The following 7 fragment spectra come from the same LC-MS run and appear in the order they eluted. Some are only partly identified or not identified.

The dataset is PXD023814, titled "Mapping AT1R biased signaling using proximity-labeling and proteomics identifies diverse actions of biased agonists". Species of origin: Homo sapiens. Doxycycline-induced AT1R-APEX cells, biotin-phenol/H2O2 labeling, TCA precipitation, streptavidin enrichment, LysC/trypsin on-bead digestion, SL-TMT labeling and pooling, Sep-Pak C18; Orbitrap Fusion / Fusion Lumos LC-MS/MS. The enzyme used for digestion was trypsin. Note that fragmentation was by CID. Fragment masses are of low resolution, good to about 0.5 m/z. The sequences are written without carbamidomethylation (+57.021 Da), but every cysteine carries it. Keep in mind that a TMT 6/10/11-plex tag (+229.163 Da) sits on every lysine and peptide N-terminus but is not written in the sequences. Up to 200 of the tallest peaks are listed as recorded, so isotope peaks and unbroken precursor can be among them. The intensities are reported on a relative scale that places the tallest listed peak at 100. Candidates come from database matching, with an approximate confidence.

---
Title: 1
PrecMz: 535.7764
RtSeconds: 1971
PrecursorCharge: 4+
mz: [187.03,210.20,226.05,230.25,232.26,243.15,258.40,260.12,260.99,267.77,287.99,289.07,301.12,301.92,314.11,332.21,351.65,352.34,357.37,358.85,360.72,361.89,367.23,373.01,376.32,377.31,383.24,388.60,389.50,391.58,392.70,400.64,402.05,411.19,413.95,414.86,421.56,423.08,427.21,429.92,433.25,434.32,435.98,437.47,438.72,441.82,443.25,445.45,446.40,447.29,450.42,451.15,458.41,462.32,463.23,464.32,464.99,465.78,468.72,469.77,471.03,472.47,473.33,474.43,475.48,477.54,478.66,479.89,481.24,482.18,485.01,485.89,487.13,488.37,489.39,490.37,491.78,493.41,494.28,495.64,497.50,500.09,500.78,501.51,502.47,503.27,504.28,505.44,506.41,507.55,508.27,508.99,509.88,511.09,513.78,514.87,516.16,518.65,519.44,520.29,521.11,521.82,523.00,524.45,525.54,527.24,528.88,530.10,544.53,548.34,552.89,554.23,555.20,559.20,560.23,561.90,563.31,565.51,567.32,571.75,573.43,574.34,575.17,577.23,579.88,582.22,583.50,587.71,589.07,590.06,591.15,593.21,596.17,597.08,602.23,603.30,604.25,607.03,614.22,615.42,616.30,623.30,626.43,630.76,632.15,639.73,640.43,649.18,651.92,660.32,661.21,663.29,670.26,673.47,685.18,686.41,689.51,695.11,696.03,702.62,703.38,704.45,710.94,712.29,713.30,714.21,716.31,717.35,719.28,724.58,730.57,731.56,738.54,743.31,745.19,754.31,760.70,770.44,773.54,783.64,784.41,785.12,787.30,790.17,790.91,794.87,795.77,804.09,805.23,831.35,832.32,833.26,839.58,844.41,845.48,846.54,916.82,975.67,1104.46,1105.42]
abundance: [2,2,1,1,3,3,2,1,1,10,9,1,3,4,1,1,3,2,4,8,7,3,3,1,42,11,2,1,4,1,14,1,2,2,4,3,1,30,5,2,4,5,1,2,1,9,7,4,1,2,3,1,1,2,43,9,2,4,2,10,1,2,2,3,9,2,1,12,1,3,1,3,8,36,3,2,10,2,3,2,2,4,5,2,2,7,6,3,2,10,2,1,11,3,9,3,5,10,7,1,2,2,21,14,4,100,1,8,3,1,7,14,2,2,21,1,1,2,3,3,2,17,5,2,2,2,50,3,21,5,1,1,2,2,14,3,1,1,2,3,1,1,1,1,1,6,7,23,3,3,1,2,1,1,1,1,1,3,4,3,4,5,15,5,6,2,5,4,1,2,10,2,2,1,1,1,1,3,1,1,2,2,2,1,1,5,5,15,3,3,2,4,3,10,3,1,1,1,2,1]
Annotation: 376.32 [y1 +K], 463.23 [y2 +S], 267.77 [y3 2+ +A], 475.48 [y7 2+], 518.65 [y8 2+ +S], 583.50 [y9 2+ +E], 649.18 [y10 2+ +M], 503.27 [b2 +SW], 602.23 [b3 +V], 716.31 [b4 +N], 844.41 [b5 +Q], 488.37 [b6 2+ +M], 710.94 [b10 2+], 804.09 [b12 2+ +GE], 509.88 [y8-H2O 2+], 730.57 [b11-H2O 2+], 574.34 [a3 or y9-H2O 2+], 377.31 [y1 isotope], 464.32 [y2 isotope], 603.30 [b3 isotope], 845.48 [b5 isotope]
Leading candidate: SWVNQMESQTGEASK
Match confidence: 99%
Matched intensity: 33%
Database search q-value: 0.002
Stretches of unproven order: S1-W2, Q9-T10, G11-E12

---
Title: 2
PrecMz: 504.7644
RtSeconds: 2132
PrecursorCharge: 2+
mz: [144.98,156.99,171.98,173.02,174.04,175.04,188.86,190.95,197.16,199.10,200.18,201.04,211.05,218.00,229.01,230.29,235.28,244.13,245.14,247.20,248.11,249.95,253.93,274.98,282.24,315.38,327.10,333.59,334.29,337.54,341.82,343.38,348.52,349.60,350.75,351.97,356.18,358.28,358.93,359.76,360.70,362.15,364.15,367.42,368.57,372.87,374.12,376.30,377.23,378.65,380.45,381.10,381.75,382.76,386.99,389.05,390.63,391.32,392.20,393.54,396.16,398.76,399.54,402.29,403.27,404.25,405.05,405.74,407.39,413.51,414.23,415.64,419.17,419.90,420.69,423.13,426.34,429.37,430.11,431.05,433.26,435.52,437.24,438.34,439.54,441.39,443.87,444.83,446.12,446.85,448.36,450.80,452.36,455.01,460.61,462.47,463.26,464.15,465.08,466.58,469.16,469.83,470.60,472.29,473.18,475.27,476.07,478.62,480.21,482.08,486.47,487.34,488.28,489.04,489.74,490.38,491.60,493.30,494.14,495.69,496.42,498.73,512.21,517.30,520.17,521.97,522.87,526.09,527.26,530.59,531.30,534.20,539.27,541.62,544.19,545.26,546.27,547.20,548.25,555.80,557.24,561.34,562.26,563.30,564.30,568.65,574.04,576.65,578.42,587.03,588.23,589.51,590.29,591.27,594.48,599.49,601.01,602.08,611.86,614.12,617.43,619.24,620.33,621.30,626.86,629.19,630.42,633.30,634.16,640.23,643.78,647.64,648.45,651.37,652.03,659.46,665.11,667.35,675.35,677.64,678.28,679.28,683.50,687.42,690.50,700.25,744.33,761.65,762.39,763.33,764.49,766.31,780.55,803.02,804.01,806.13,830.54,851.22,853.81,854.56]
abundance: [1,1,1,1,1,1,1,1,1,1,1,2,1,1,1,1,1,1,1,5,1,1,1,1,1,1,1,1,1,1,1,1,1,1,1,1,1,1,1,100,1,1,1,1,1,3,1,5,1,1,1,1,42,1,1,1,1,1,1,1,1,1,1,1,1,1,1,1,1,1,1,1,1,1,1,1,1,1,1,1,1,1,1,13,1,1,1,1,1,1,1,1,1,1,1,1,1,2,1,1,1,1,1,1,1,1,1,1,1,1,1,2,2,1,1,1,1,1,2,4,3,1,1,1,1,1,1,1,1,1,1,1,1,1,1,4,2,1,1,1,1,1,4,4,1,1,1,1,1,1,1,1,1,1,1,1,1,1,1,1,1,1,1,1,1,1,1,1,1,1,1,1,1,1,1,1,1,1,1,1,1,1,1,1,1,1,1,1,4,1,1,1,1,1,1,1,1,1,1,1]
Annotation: none
Leading candidate: no reliable match

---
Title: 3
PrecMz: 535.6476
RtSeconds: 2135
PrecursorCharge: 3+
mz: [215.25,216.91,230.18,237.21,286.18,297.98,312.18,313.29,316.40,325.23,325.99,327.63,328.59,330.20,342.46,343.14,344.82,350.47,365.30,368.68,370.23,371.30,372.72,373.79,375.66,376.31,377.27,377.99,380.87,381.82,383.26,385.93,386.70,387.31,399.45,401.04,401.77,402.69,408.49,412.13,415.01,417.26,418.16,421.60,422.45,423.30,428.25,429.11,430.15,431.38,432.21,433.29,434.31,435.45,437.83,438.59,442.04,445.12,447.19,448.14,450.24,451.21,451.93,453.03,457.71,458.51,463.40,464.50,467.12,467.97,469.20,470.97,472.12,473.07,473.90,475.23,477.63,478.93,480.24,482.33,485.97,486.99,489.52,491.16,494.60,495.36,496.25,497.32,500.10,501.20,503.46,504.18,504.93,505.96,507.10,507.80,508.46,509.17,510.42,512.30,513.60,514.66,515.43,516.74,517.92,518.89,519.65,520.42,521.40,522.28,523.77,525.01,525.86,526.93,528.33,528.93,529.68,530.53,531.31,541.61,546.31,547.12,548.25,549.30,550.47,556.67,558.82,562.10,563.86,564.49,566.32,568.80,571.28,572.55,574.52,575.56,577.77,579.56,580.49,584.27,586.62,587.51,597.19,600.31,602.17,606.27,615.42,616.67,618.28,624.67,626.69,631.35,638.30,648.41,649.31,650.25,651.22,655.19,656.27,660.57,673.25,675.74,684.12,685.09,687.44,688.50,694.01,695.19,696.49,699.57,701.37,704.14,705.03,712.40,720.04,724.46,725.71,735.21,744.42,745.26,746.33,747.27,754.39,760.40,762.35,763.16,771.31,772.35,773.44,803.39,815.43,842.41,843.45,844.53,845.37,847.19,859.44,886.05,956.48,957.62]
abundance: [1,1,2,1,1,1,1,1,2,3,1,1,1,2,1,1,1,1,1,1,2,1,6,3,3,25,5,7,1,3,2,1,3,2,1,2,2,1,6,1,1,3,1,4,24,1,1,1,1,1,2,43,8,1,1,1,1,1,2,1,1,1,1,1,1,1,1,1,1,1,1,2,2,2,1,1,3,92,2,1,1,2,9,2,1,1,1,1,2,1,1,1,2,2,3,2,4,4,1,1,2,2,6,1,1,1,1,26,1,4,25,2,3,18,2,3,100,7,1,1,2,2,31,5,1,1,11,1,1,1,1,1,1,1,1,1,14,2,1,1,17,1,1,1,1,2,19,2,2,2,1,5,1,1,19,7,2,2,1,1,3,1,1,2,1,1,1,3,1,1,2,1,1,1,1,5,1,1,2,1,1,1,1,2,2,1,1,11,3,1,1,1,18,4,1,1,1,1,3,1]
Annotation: 376.31 [y1 +K], 433.29 [y2 +G], 548.25 [y3 +D], 649.31 [y4 +T], 381.82 [y5 2+ +L], 417.26 [y6 2+ +A], 673.25 [b4], 772.35 [b5 +V], 386.70 [b5 2+], 843.45 [b6 +A], 422.45 [b6 2+], 956.48 [b7 +L], 478.93 [b7 2+], 586.62 [b9 2+ +TD], 615.42 [b10 2+ +G], 631.35 [y4-H2O], 520.42 [b8-H2O 2+], 577.77 [b9-H2O 2+], 377.27 [y1 isotope], 434.31 [y2 isotope], 549.30 [y3 isotope], 650.25 [y4 isotope], 773.44 [b5 isotope], 844.53 [b6 isotope], 957.62 [b7 isotope]
Leading candidate: ENISVALTDGK
Match confidence: 99%
Matched intensity: 49%
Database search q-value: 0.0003
Stretches of unproven order: E1-S4

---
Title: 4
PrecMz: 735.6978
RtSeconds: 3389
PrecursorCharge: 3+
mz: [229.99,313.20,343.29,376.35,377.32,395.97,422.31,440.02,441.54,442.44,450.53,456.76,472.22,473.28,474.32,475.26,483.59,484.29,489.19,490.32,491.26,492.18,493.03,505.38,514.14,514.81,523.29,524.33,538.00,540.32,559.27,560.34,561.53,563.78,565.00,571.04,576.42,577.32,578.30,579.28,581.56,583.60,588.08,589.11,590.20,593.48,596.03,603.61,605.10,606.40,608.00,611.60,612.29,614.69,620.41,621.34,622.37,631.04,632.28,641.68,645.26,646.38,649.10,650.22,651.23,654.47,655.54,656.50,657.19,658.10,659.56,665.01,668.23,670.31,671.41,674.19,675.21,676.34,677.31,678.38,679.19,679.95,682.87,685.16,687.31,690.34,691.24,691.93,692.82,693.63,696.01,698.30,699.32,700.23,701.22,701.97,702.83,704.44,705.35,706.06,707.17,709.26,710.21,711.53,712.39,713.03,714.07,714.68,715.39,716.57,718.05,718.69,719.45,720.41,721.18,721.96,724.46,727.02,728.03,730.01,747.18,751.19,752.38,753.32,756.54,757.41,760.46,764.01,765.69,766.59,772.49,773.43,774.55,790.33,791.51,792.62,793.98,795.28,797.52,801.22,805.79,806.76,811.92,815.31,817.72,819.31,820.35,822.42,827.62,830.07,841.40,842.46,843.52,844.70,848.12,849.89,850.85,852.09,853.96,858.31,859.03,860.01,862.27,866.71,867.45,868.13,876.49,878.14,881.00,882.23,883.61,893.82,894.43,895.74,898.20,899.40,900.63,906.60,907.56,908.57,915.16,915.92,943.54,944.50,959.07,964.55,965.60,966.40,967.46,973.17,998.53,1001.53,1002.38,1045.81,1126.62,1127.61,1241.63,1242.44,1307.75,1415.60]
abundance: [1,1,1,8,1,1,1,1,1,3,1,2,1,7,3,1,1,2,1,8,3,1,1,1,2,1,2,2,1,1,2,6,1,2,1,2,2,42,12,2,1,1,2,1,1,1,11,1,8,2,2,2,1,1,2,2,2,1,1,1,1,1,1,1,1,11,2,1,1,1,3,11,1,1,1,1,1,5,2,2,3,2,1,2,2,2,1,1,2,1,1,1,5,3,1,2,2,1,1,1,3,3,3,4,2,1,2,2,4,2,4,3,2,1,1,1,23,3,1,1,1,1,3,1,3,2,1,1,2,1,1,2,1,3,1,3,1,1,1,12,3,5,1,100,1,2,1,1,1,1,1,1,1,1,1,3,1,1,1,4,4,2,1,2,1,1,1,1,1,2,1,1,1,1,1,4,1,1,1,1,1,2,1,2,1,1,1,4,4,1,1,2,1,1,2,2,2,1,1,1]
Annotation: 376.35 [y1 +K], 490.32 [y2 +N], 577.32 [y3 +S], 676.34 [y4 +V], 790.33 [y5 +N], 442.44 [b2 +LV], 819.31 [b5 +FDD], 966.40 [b6 +F], 563.78 [b7 2+ +C], 665.01 [b9 2+ +DS], 815.31 [b12 2+ +SNV], 473.28 [y2-NH3], 560.34 [y3-NH3], 801.22 [b5-H2O], 377.32 [y1 isotope], 491.26 [y2 isotope], 561.53 [y3-NH3 isotope], 578.30 [y3 isotope], 677.31 [y4 isotope], 791.51 [y5 isotope], 820.35 [b5 isotope]
Leading candidate: LVFDDFCDSSNVSNK
Match confidence: 95%
Matched intensity: 41%
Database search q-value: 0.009
Stretches of unproven order: L1-V2, F3-D5, D8-S9

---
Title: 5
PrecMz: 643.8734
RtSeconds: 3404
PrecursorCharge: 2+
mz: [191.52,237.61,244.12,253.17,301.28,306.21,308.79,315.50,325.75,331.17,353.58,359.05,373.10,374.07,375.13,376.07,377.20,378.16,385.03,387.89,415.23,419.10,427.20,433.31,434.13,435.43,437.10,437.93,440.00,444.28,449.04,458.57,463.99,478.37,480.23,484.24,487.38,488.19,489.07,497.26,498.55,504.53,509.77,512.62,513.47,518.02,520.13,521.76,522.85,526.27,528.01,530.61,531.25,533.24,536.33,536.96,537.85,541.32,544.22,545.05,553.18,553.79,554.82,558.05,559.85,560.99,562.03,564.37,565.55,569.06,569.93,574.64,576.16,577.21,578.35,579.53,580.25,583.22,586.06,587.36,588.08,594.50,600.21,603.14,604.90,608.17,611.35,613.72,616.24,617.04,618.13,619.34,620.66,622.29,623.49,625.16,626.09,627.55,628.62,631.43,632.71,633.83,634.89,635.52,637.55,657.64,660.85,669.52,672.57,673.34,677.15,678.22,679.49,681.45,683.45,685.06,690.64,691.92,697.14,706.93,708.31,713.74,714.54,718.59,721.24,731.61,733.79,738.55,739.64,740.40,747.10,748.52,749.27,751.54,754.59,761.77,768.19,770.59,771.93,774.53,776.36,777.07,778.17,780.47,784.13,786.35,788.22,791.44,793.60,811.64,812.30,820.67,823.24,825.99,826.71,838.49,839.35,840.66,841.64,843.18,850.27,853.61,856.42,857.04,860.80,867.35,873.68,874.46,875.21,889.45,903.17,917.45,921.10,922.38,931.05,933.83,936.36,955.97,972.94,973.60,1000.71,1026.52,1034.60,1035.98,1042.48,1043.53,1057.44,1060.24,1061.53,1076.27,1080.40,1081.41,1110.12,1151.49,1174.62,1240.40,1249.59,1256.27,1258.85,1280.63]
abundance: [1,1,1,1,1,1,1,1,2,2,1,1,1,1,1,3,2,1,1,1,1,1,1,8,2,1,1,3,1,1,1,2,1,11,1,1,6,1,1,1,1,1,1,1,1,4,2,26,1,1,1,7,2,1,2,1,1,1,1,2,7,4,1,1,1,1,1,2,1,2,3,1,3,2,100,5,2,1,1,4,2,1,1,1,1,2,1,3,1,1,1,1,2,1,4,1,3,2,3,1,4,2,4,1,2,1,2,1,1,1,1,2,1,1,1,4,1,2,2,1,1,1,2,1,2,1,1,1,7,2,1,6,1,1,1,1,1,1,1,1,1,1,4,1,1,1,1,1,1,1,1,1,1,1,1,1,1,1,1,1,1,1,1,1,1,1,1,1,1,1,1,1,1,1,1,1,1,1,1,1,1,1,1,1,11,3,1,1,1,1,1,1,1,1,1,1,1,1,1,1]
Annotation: none
Leading candidate: not identified

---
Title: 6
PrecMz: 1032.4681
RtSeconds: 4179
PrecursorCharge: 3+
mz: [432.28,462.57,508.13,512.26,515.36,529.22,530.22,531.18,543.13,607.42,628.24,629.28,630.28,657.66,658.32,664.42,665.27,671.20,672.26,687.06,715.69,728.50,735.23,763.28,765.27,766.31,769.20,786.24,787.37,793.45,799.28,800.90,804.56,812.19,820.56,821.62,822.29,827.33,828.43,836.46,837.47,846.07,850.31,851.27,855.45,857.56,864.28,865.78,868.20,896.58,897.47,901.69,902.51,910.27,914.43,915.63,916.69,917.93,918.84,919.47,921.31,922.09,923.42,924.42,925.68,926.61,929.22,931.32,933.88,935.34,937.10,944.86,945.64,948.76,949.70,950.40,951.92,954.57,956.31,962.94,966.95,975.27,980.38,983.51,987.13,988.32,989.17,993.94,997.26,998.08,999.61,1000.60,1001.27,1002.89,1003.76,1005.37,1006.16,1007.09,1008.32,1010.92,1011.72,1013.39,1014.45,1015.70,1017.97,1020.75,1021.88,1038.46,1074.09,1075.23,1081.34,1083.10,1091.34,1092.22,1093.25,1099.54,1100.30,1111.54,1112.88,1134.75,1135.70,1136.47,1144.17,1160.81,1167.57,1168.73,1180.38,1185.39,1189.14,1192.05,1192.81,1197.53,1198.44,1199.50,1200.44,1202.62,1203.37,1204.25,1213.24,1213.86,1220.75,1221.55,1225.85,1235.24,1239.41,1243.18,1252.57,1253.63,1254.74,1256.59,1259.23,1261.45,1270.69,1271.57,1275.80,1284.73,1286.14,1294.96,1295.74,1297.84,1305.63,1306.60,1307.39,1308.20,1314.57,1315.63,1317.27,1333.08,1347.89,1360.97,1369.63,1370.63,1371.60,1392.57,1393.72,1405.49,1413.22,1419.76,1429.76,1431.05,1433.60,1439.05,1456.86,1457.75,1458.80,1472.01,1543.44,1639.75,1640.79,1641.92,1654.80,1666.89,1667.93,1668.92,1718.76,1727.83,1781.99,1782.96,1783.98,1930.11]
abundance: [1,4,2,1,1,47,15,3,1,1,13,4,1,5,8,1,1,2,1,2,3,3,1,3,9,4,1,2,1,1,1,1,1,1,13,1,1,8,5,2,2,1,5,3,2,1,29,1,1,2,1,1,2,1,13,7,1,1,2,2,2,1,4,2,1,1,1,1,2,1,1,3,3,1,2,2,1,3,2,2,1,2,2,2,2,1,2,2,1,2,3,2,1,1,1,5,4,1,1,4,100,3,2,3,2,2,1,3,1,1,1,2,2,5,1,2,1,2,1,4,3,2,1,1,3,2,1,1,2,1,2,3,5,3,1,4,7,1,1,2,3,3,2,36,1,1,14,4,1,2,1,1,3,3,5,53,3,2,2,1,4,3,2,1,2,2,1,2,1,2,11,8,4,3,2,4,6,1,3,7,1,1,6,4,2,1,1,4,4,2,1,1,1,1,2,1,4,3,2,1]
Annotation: 529.22 [y4], 628.24 [y5 +V], 765.27 [y6 +H], 836.46 [y7 +A], 923.42 [y8 +S], 1038.46 [y9 +D], 1167.57 [y10 +E], 1314.57 [y11 +F], 1429.76 [y12 +D], 1639.75 [y14 +PI], 820.56 [y14 2+], 864.28 [y15 2+ +S], 827.33 [b5], 914.43 [b6 +S], 1011.72 [b7 +P], 1197.53 [b8 +W], 1369.63 [b10 +GD], 1781.99 [b14], 530.22 [y4 isotope], 629.28 [y5 isotope], 766.31 [y6 isotope], 828.43 [b5 isotope], 924.42 [y8 isotope], 1168.73 [y10 isotope], 1315.63 [y11 isotope], 1370.63 [b10 isotope], 1640.79 [y14 isotope], 1782.96 [b14 isotope]
Leading candidate: MM[Oxidation]YGVSPWGDSPIDFEDSAHVPCPR
Match confidence: 55%
Other possibilities: M[Oxidation]MYGVSPWGDSPIDFEDSAHVPCPR (confidence 45%)
The peaks do not settle the modification site.

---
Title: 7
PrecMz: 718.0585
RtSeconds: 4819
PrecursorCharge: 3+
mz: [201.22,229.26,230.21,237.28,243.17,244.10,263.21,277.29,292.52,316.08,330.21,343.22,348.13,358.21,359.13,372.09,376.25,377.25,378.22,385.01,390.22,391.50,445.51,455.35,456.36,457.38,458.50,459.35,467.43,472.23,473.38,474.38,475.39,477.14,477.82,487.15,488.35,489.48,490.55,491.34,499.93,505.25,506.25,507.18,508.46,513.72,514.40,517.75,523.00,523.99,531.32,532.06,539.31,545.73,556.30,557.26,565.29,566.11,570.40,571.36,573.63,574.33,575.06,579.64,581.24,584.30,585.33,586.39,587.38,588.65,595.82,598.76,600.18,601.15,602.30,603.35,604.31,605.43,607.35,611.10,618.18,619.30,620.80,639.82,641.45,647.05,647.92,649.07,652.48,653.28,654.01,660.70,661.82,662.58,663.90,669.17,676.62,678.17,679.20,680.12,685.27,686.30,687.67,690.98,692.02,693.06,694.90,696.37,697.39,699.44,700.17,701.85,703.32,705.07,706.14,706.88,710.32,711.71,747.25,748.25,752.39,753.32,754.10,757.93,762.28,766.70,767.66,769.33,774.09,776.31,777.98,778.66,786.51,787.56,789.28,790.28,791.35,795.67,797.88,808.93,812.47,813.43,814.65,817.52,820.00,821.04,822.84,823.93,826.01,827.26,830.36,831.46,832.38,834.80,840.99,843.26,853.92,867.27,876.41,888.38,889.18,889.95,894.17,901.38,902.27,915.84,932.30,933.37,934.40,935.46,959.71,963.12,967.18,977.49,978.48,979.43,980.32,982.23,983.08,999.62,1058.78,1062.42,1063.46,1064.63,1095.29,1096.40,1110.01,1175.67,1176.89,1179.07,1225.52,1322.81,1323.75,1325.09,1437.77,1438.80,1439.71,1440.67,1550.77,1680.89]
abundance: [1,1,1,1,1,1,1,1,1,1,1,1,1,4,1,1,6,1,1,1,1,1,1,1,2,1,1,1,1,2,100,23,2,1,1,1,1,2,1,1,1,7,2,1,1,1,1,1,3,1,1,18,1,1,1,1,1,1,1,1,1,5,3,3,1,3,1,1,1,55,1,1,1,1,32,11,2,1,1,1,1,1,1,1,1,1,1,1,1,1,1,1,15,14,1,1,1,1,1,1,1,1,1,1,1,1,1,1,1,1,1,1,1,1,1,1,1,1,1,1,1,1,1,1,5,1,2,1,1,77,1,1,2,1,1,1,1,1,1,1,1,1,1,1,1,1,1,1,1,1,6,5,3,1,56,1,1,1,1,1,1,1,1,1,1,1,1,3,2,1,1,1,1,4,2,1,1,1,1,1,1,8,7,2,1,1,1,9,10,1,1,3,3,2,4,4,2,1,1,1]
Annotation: 376.25 [y1 +K], 473.38 [y2 +P], 602.30 [y3 +E], 830.36 [y5 +DI], 977.49 [y6 +F], 489.48 [y6 2+], 786.51 [b5], 933.37 [b6 +M[Oxidation]], 1062.42 [b7 +E], 532.06 [b7 2+], 1175.67 [b8 +I], 588.65 [b8 2+], 1322.81 [b9 +F], 661.82 [b9 2+], 1437.77 [b10 +D], 776.31 [b11 2+ +I], 584.30 [y3-H2O], 523.00 [b7-H2O 2+], 377.25 [y1 isotope], 474.38 [y2 isotope], 585.33 [y3-H2O isotope], 603.35 [y3 isotope], 787.56 [b5 isotope], 934.40 [b6 isotope], 978.48 [y6 isotope], 1063.46 [b7 isotope], 1438.80 [b10 isotope]
Leading candidate: LLDNTM[Oxidation]EIFDIEPK
Match confidence: 99%
Matched intensity: 67%
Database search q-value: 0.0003
Stretches of unproven order: L1-T5